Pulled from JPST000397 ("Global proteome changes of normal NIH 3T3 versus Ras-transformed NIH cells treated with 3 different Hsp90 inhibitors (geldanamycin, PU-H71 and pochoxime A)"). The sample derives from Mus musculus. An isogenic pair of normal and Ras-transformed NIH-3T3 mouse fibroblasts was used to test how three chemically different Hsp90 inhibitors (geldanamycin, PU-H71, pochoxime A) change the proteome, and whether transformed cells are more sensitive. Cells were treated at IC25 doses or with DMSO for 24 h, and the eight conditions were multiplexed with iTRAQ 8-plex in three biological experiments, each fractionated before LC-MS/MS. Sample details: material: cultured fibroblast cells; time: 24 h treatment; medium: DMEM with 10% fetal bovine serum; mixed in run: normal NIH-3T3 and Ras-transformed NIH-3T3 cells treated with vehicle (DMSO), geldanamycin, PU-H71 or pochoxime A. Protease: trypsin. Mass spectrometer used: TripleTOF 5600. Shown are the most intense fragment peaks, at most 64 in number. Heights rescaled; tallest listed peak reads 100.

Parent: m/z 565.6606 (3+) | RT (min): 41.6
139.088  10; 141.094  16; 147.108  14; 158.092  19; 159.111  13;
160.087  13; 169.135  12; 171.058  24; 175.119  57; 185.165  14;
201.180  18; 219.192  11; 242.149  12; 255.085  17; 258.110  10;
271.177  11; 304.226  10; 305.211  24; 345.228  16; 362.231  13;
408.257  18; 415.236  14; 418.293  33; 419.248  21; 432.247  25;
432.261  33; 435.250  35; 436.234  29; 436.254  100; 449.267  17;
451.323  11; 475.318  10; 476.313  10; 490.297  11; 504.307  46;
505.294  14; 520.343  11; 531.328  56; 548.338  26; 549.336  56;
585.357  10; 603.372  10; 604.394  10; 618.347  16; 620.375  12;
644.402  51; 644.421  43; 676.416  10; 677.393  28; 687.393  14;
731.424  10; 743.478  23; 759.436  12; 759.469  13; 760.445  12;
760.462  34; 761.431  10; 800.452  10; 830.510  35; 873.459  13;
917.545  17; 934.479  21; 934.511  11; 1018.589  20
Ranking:
1. (+304.21)-MLQTSSVLVSGLR (99%)
Elemental formula: C66[13C]7H131N20[15N]O22S
Monoisotopic mass: 1693.9703 Da
Mass error: -6.1 ppm
Intensity explained: 46%
Protein match: Ubiquitin-like modifier-activating enzyme 1 (Uba1, Q02053)
Location: 69-81
Taxon: Mus musculus
Precursor neutral mass: 1693.960 Da
Annotation:
- 175.119: y1
- 345.228: y3
- 432.261: y4
- 531.328: y5
- 644.402: y6
- 743.478: y7
- 830.510: y8
- 917.545: y9
- 1018.589: y10
- 436.254: b1
- 549.336: b2
- 677.393: b3
- 158.092: y1-NH3
- 271.177: y2-NH3
- 415.236: y4-NH3
- 760.445: b4-H2O
- 761.431: b4-NH3
- 934.511: b6-H2O
- 408.257: a1
- 242.149: int LQ
- 305.211: whole tag